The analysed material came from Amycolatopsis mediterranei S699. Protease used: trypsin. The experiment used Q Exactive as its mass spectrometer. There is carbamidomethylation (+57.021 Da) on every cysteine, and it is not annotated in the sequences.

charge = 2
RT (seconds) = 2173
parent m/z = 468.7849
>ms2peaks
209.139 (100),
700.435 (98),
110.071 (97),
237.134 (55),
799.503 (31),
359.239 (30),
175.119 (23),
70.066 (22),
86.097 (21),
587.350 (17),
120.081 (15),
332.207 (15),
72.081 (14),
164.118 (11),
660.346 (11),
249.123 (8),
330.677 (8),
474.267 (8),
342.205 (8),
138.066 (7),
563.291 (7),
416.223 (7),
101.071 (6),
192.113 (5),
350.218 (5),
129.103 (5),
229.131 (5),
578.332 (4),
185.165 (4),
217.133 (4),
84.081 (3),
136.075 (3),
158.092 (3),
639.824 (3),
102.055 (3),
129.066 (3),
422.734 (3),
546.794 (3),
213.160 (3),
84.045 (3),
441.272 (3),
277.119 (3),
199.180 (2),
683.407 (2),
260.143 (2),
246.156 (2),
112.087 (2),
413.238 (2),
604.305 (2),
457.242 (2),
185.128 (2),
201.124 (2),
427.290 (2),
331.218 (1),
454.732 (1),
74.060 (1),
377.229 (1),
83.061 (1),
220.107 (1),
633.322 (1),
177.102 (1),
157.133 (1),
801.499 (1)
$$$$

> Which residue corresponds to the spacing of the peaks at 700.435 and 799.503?
The gap comes to 99.068. The residue that fits is valine (V), residue mass 99.068.

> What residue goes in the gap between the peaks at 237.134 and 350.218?
The step is 113.084; leucine or isoleucine (L/I) has residue mass 113.084 and matches it.

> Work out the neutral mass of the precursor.
Taking the proton mass 1.00728 off the m/z and then multiplying by 2 gives 935.555 Da.

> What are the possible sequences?
HVLLDIAR - confident, 99%

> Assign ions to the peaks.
{"72.081": "imm V", "86.097": "imm L/I", "110.071": "imm H", "112.087": "imm R-NH3", "157.133": "int IA-CO", "158.092": "y1-NH3", "175.119": "y1", "185.128": "int IA", "185.165": "int VL-CO", "209.139": "a2", "213.160": "int VL", "229.131": "y2-NH3", "237.134": "b2", "246.156": "y2", "332.207": "b3-H2O", "342.205": "y6-NH3^2", "350.218": "b3", "359.239": "y3", "413.238": "int LDIA", "441.272": "int VLLD", "457.242": "y4-NH3", "474.267": "y4", "578.332": "b5", "587.350": "y5", "683.407": "y6-NH3", "700.435": "y6", "799.503": "y7"}

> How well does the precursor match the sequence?
The computed m/z is 468.7849; the error is therefore 0.0 ppm.

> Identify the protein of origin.
Phosphoribosylformylglycinamidine cyclo-ligase (purM, A0A9R0P7M2), residues 200 to 207.